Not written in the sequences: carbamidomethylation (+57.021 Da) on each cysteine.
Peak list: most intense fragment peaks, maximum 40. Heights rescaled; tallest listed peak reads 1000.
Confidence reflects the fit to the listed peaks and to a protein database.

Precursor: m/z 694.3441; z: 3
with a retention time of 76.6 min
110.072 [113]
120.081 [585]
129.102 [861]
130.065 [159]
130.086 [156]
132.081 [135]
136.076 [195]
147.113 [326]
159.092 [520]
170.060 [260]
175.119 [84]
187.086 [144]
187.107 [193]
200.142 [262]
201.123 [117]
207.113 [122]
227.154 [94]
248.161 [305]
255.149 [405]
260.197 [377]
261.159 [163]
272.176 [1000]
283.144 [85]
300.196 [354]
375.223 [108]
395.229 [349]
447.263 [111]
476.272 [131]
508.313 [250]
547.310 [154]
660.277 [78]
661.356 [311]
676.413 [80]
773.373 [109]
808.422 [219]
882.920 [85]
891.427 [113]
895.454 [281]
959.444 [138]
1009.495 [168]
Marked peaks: 147.11 -> y1 +K, 260.20 -> y2 +L, 375.22 -> y3 +D, 476.27 -> y4 +T, 547.31 -> y5 +A, 661.36 -> y6 +N, 808.42 -> y7 +F, 895.45 -> y8 +S, 1009.50 -> y9 +N, 891.43 -> y16^2, 959.44 -> b8, 129.10 -> y1-H2O, 130.09 -> y1-NH3, 882.92 -> y16-NH3^2, 272.18 -> a2, 120.08 -> Imm-F, 159.09 -> Imm-W
Candidate sequences: {"WITAKEDDLNSFNATDLK": "very high, 99%"}
Elemental formula: C92H141N23O32
Monoisotopic mass: 2080.0113 Da
Mass error: -0.4 ppm
Bond coverage: 11 of 17
From protein: Leukotriene A-4 hydrolase (LTA4H, P09960)
Measured neutral mass: 2080.010 Da
Residues whose order the peaks leave open: W1-I2, T3-D8

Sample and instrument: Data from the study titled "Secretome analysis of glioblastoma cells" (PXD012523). In terms of species, the sample is from Homo sapiens. Protein digestion was performed with trypsin. Precursors were fragmented using HCD; instrument: Q Exactive.